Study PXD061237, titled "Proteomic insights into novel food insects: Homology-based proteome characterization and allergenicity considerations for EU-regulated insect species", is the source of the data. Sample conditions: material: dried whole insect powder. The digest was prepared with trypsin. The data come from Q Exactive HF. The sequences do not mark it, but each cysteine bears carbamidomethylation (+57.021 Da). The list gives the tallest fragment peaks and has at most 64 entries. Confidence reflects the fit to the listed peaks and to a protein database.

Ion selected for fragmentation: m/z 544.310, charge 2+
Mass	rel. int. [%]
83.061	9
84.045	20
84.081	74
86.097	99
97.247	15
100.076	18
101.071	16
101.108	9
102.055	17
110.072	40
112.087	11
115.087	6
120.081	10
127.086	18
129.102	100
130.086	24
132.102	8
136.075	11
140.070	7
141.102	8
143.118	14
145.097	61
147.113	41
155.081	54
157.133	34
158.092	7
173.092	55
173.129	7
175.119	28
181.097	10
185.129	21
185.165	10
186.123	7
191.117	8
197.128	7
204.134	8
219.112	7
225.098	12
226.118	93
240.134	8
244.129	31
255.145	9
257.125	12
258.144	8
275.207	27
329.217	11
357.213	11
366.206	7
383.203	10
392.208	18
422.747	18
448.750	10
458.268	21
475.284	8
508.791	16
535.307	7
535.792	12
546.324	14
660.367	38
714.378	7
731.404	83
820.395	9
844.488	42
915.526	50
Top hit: ATALANAAEKK (prob. 0.99)
Mods: none
Formula: C46H82N14O16
Calculated mass: 1086.6033 Da
Matched intensity: 76%
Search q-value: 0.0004
Measured neutral mass: 1086.605 Da
Peak identities:
y1	147.113
y2	275.207
y4	475.284
y5	546.324
y6	660.367
y7	731.404
y7++	366.206
y8	844.488
y8++	422.747
y9	915.526
y9++	458.268
y10++	508.791
b2	173.092
b3	244.129
b4	357.213
y1-H2O	129.102
y1-NH3	130.086
y7-NH3	714.378
b2-H2O	155.081
b3-H2O	226.118
a2	145.097
a4	329.217
p-H2O++	535.307
p-NH3++	535.792
AL-CO internal	157.133
AL internal	185.129
EK-H2O internal	240.134
ANA internal	257.125
EK internal	258.144
imm. E-H2O	84.045
imm. K-NH3	84.081
imm. L/I	86.097
imm. K	101.108
imm. E	102.055